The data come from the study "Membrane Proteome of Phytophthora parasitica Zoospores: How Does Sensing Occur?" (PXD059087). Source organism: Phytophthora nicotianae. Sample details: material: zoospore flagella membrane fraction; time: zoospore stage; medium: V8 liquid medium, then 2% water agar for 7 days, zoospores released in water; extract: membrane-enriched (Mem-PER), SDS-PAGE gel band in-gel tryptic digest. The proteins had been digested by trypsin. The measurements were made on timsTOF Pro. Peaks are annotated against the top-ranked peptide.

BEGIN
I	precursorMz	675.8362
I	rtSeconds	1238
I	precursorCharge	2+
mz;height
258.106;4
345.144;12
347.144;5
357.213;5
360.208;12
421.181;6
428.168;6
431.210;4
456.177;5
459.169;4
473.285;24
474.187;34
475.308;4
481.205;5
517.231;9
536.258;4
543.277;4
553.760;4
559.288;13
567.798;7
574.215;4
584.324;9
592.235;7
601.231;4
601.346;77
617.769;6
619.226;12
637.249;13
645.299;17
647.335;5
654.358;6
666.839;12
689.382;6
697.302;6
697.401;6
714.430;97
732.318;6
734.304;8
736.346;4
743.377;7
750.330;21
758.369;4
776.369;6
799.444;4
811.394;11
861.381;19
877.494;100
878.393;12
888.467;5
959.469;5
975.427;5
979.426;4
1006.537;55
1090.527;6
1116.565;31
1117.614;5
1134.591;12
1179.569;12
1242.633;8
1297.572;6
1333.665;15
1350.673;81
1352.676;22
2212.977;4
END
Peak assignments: 473.285: y4, 601.346: y5, 714.430: y6, 877.494: y7, 1006.537: y8, 1134.591: y9, 567.798: y9²⁺, 345.144: b3, 474.187: b4, 637.249: b5, 750.330: b6, 878.393: b7, 584.324: y5-NH3, 697.401: y6-NH3, 559.288: y9-NH3²⁺, 456.177: b4-H2O, 732.318: b6-H2O, 666.839: prec-H2O²⁺, 1350.673: prec
Top hit: TDQEYLQIANR 99%
Modified residues: none; Share of listed intensity explained: 64%; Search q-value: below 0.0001; Measured neutral mass: 1349.658 Da